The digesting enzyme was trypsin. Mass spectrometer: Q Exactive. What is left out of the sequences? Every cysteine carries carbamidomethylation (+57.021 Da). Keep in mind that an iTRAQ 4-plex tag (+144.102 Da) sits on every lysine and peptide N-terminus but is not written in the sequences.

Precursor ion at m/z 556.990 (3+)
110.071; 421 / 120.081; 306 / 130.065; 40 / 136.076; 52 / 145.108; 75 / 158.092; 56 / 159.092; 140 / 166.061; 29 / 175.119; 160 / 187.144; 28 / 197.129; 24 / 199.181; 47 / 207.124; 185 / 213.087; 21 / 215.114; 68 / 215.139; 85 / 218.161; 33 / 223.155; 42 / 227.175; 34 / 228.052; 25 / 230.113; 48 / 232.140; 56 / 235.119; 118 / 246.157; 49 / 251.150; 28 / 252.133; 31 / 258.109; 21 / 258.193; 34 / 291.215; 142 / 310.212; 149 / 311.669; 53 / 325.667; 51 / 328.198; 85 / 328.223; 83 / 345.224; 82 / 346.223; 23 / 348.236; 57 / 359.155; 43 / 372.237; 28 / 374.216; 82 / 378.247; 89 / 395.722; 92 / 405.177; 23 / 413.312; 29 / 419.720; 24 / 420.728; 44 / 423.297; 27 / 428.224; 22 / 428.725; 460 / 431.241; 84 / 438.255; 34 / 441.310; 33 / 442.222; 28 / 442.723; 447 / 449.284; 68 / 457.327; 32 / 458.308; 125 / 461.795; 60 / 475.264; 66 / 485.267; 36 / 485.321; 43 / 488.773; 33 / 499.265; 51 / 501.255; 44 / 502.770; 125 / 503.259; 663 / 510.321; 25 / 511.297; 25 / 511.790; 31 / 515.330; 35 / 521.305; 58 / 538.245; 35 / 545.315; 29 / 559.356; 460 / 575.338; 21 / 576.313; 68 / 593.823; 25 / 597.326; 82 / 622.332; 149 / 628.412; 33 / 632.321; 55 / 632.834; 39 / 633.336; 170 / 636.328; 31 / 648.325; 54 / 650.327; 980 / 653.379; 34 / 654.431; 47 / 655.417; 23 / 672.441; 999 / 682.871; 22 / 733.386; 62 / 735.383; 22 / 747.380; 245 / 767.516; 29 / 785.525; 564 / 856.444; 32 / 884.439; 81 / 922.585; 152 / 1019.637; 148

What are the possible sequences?
TQEFPHILTLIGR 99%

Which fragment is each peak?
672.44 is y6; 650.33 is b4; 503.26 is b3; 785.53 is y7; 559.36 is y5; 442.72 is b6++; 110.07 is immonium H; 120.08 is immonium F; 747.38 is b5; 207.12 is internal PH-CO; 175.12 is y1; 922.59 is y8; 622.33 is a4; 310.21 is internal ILT-H2O; 1019.64 is y9; 458.31 is y4; 235.12 is internal PH; 328.20 is y3-NH3; 215.14 is internal LT; 328.22 is internal ILT; 345.22 is y3; 597.33 is b9-H2O++; 374.22 is b2; 884.44 is b6; 145.11 is tag ion; 215.11 is y2-NH3; 475.26 is a3; 461.80 is y8++; 158.09 is y1-NH3; 232.14 is y2; 632.32 is b4-H2O; 499.27 is b7++; 246.16 is b1; 230.11 is internal QE-CO; 654.43 is y6-H2O; 199.18 is internal IL-CO; 223.16 is internal HI-CO; 227.18 is internal IL; 441.31 is internal ILTL; 218.16 is a1; 856.44 is a6; 767.52 is y7-H2O; 251.15 is internal HI; 187.14 is internal LT-CO; 510.32 is y9++; 197.13 is internal LT-H2O; 655.42 is y6-NH3; 405.18 is internal QEF; 346.22 is a2; 258.11 is internal QE; 575.34 is y10-NH3++

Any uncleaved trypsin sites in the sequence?
No.